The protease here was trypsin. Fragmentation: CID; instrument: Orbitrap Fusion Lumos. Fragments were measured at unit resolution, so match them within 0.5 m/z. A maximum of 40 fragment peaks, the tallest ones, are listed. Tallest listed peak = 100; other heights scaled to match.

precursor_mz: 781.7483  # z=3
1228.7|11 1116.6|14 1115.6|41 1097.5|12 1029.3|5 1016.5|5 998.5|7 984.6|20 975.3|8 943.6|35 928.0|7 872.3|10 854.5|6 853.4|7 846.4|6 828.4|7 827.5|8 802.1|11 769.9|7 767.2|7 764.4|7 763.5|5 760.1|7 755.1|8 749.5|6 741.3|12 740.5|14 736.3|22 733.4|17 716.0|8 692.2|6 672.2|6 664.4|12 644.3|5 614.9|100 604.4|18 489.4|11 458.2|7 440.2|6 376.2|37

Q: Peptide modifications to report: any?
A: Yes, the peptide is modified: a TMT 6/10/11-plex tag on K20.

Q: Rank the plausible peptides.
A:
* EQSLPSVMGSVPEGVLEDIK[TMT6plex] | 99%

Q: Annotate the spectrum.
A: 376.2 y1, 489.4 y2, 604.4 y3, 733.4 y4, 846.4 y5, 1228.7 y9, 614.9 y9^2+, 664.4 y10^2+, 736.3 y12^2+, 802.1 y13^2+, 943.6 y16^2+, 458.2 b4, 872.3 b8, 1016.5 b10, 1115.6 b11, 749.5 b15^2+, 928.0 b18^2+, 984.6 b19^2+, 440.2 b4-18, 998.5 b10-18, 1097.5 b11-18, 740.5 b15-18^2+, 1116.6 b11 13C

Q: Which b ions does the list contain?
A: b4, b8, b10, b11, b15, b18 and b19.

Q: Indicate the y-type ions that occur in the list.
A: y1, y2, y3, y4, y5, y9, y10, y12, y13 and y16.

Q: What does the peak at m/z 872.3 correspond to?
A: At m/z 872.3: b8, corresponding to the first 8 residues (EQSLPSVM), charge 1+.

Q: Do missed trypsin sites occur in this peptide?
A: It has none.